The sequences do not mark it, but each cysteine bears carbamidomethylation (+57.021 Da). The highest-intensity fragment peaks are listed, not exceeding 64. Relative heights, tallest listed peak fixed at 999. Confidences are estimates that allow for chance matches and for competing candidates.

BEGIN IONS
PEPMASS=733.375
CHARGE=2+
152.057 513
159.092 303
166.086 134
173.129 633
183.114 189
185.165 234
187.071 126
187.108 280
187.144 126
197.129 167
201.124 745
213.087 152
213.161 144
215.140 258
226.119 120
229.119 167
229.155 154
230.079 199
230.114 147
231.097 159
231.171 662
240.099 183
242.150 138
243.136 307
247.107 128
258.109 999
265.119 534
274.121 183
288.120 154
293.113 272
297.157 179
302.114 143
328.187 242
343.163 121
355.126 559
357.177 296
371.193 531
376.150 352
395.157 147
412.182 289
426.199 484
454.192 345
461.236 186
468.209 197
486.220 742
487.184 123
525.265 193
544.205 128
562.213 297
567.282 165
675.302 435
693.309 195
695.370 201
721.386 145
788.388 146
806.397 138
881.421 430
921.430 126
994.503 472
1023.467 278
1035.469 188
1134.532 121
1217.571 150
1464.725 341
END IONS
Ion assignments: {"231.171": "y2 +VL", "293.113": "b2 +EY", "693.309": "b6", "806.397": "b7 +L", "921.430": "b8 +D", "1035.469": "b9 +N", "1134.532": "b10 +V", "213.161": "y2-H2O", "376.150": "b3-H2O", "562.213": "b5-H2O", "675.302": "b6-H2O", "788.388": "b7-H2O", "1217.571": "b11-H2O", "265.119": "a2", "288.120": "internal TEG", "343.163": "internal LDN"}
Putative peptide: EYTEGLLDNVTVL
Confidence: very high
Calculated mass: 1464.7348 Da
Matched intensity: 23%
Bond coverage: 7 of 12
Species: Mus musculus
Neutral mass: 1464.735 Da
Cleavage: one end was not made by the enzyme
Order taken from the database: E1-Y2, T3-L6, V12-L13

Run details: The sample analysed here came from Mus musculus. Conditions of this sample: strain: NOD; material: pancreatic islets. The sample was digested using trypsin. The instrument in this experiment was timsTOF. The software merged each recognised isotope cluster into one peak at charge 1.